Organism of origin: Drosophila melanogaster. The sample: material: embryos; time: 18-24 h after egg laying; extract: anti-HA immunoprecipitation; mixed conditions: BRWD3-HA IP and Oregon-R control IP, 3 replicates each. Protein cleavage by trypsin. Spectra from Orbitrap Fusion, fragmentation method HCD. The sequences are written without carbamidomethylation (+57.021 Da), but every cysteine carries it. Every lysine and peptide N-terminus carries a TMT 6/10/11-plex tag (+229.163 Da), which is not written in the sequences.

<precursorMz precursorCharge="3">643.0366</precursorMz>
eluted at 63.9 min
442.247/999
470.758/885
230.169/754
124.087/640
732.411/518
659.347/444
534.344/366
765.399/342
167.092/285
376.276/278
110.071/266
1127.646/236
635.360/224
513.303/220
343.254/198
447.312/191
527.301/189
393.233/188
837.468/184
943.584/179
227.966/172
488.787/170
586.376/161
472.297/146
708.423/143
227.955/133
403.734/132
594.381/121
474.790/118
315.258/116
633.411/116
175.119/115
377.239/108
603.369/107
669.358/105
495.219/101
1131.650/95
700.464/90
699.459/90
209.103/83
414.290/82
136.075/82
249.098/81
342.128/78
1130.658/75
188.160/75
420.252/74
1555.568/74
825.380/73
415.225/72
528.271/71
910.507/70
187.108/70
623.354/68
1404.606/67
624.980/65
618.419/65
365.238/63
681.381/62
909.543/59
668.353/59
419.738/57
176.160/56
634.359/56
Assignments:
| m/z | ion |
|---|---|
| 175.119 | y1 +R |
| 668.353 | y5 |
| 765.399 | y6 +P |
| 343.254 | b1 +L |
| 594.381 | b4 +PPG |
| 708.423 | b5 +N |
| 837.468 | b6 +E |
| 315.258 | a1 |
| 110.071 | imm(H) |
| 230.169 | tag ion |
What it could be:
- LPPGNELVIPVQHER | 0.90
PTMs: only the fixed ones; Molecular formula: C84[13C]4H144N23[15N]O24; Theoretical neutral mass: 1926.0890 Da; Explained intensity: 20%; Taxon: Drosophila melanogaster